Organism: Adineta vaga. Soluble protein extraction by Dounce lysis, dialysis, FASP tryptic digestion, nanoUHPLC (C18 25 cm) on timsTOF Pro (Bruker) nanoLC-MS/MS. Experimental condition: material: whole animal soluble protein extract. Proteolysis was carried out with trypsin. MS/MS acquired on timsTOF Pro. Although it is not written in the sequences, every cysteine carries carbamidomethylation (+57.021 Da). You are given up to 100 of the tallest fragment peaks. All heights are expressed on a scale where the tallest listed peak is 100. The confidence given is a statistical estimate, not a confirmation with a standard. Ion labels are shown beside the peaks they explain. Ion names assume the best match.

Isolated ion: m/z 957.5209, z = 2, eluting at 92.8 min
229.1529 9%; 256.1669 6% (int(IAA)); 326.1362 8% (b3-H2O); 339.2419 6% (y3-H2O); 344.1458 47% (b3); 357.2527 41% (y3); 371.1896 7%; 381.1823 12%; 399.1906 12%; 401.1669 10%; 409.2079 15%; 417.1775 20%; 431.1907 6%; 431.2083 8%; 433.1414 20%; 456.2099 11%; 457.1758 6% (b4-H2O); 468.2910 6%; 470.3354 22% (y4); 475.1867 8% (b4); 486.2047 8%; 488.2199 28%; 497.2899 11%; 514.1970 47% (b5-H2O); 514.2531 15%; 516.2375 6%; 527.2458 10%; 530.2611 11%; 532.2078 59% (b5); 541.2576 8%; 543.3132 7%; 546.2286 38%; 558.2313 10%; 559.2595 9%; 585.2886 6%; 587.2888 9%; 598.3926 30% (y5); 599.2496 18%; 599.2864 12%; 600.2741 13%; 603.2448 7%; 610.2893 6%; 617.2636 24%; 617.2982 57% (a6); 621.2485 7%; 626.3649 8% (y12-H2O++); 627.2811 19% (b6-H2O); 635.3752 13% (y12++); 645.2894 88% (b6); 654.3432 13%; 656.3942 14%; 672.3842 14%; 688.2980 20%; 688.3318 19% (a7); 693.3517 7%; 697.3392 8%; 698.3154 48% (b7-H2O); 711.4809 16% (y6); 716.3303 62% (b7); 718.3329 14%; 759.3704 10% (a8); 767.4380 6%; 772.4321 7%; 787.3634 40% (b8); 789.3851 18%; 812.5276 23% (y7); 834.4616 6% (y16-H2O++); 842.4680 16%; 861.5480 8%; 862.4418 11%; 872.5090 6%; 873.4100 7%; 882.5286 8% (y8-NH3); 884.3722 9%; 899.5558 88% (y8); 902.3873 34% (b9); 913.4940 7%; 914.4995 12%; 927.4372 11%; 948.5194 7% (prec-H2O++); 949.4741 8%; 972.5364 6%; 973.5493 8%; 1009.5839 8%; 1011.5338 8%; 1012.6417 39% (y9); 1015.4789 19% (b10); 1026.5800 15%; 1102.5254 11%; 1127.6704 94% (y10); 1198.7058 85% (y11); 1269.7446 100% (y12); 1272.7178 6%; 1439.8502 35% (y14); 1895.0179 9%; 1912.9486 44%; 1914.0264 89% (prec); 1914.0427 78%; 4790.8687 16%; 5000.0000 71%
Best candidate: EVDMGIAADISTLQILPK
Confidence in the match: 98%
Modifications: none
Intensity explained: 59%
Cleavages seen: 13 of 17
Residues whose order the peaks leave open: E1-D3, L16-K18